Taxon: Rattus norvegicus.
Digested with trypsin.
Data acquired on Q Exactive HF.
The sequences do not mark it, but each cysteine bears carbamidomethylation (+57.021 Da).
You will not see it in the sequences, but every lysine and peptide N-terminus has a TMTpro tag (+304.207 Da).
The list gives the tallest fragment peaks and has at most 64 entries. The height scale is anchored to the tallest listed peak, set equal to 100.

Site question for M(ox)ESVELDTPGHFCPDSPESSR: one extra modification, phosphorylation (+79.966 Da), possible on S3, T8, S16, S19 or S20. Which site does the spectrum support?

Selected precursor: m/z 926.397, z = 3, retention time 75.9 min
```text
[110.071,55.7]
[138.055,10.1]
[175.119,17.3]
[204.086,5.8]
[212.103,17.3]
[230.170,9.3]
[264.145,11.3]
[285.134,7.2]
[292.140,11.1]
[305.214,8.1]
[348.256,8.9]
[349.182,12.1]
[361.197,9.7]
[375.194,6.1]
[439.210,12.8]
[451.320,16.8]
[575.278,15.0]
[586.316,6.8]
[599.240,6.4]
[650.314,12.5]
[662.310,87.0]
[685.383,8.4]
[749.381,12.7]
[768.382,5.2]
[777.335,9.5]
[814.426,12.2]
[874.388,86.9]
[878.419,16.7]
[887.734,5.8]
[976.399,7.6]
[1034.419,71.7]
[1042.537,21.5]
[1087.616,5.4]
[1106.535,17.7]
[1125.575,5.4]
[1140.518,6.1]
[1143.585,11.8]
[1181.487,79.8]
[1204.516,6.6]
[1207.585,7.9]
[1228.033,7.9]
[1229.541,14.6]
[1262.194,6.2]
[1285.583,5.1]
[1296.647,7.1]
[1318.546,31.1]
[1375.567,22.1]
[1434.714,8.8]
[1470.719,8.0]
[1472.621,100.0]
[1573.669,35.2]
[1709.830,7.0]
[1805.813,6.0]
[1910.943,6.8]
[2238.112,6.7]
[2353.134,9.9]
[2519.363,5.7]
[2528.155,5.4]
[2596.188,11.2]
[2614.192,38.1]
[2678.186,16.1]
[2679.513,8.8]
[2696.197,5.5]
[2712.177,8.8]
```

The signal assigned to b5 at 976.399, b7 at 1204.516 and y14 at 1573.669 is compatible with S3 and not with T8. Looking at y6 at 662.310, y8 at 874.388 and y13 at 1472.621, the match is with S3, not with S16. Checked against y6 at 662.310, y8 at 874.388 and y13 at 1472.621: S3 fits, no fit for S19. The modified residue is S3: M(ox)ES(ph)VELDTPGHFCPDSPESSR.

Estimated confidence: almost certain, 99%
Annotation: {"110.071": "imm. H", "175.119": "y1", "285.134": "HF internal", "292.140": "PGH internal", "305.214": "whole tag", "349.182": "y3", "439.210": "PGHF internal", "575.278": "y5", "599.240": "PGHFC internal", "650.314": "b3-H3PO4", "662.310": "y6", "749.381": "b4-H3PO4", "777.335": "y7", "874.388": "y8", "878.419": "b5-H3PO4", "976.399": "b5", "1034.419": "y9", "1106.535": "b7-H3PO4", "1140.518": "b7-CH4SO", "1181.487": "y10", "1204.516": "b7", "1207.585": "b8-H3PO4", "1318.546": "y11", "1375.567": "y12", "1472.621": "y13", "1573.669": "y14", "1805.813": "b13-H3PO4"}